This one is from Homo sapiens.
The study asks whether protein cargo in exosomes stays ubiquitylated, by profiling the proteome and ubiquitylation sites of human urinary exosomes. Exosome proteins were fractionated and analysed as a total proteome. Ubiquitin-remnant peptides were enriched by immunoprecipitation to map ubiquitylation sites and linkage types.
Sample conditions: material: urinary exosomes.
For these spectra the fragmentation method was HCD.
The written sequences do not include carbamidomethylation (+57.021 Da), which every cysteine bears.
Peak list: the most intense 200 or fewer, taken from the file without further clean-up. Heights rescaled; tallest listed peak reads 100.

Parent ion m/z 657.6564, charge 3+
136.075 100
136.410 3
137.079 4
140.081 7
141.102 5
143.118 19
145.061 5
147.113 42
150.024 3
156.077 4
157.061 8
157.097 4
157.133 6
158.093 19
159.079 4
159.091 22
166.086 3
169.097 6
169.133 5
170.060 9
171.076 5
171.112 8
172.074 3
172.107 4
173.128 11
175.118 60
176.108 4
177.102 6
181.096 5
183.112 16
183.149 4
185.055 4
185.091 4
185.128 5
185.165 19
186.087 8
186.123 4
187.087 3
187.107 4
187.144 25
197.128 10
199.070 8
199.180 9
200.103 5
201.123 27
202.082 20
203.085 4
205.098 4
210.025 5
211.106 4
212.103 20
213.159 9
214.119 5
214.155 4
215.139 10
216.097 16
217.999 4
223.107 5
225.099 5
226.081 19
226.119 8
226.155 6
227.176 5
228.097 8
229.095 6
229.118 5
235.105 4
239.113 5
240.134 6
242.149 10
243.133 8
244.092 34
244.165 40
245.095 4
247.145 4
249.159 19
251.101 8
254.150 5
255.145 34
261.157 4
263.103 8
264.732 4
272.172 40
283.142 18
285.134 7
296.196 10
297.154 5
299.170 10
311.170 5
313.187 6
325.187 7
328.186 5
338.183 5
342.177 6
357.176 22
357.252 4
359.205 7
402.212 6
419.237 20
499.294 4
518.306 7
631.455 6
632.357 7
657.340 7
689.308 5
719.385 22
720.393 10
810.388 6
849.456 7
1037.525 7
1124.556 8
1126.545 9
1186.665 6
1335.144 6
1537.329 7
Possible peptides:
- NEIVDYISGGGFSNVFPR: almost certain
PTMs: none
Precursor error: -3.1 ppm
Bond coverage: 10 of 17
Residues the ladder does not order: N1-E2, V4-I7, G9-F12
Peak assignments:
136.075  Imm-Y
137.079  Imm-Y 13C
158.093  y1-17
175.118  y1
202.082  SGG internal
203.085  SGG internal 13C
216.097  a2
226.081  b2-18
244.092  b2
245.095  b2 13C
255.145  y2-17
272.172  y2
328.186  IVD internal
357.176  b3
402.212  y3-17
419.237  y3
518.306  y4
632.357  y5
719.385  y6
720.393  y6 13C
1037.525  y10
1124.556  y11